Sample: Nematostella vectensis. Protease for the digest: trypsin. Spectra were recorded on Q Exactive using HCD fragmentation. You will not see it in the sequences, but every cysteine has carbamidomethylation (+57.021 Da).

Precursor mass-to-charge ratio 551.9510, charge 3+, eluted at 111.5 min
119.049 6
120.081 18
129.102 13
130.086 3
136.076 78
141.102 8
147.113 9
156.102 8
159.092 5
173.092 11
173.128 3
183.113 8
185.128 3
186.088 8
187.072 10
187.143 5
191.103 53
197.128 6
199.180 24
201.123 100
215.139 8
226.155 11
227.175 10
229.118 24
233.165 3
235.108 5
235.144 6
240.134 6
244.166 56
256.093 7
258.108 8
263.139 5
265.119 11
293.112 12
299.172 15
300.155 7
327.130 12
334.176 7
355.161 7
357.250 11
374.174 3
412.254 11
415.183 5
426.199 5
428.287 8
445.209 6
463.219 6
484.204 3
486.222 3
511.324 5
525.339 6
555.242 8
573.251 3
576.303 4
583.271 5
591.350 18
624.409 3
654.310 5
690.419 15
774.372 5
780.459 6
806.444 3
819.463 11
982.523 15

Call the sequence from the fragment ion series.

The precursor is at m/z 551.9510, its charge is 3+, and its neutral mass is 1652.831 Da.

In the y series, reading runs from the C-terminus and begins at water plus a proton (19.018):
y1 147.113: +128.095 = K
y2 244.166: +97.053 = P
y3 357.250: +113.084 = L/I
y4 428.287: +71.037 = A
y5 591.350: +163.063 = Y
y6 690.419: +99.069 = V
y7 819.463: +129.044 = E
y8 982.523: +163.060 = Y
Last y -> MH+ (whole peptide): 671.32 = a gap that this step does not resolve

The b ions, taken from the N-terminus, build up from a proton (1.007):
b2 229.118: +228.111 = a mass that would fit D + L/I, or E + V, or M + P
b3 300.155: +71.037 = A
b4 415.183: +115.028 = D
b5 486.222: +71.039 = A
b6 573.251: +87.029 = S

From b 573.251, y 982.523 and the neutral mass: 99.07 = V

These singly charged ions give only part of the sequence: [228.111 Da]ADASVYEVYALPK. I and L are not distinguished.

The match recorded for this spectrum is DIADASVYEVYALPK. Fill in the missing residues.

228.111 = DI (calculated 228.111)
Its calculated mass is 1652.830 Da, and the precursor gives 1652.831.

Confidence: confident
Marked peaks: y1 at 147.11 | y2 at 244.17 | y3 at 357.25 | y4 at 428.29 | y5 at 591.35 | y6 at 690.42 | y7 at 819.46 | y8 at 982.52 | b2 at 229.12 | b3 at 300.16 | b4 at 415.18 | b5 at 486.22 | b6 at 573.25 | y1-H2O at 129.10 | y1-NH3 at 130.09 | y2-H2O at 226.16 | y10-NH3^2+ at 576.30 | b6-H2O at 555.24 | b7-H2O at 654.31 | a2 at 201.12 | internal-IA at 185.13 | internal-AD at 187.07 | internal-YA at 235.11 | internal-VY-CO at 235.14 | internal-ADA at 258.11 | internal-VY at 263.14 | internal-YE-CO at 265.12 | internal-YE at 293.11 | internal-VYA at 334.18 | internal-EVYA at 463.22 | imm(Y) at 136.08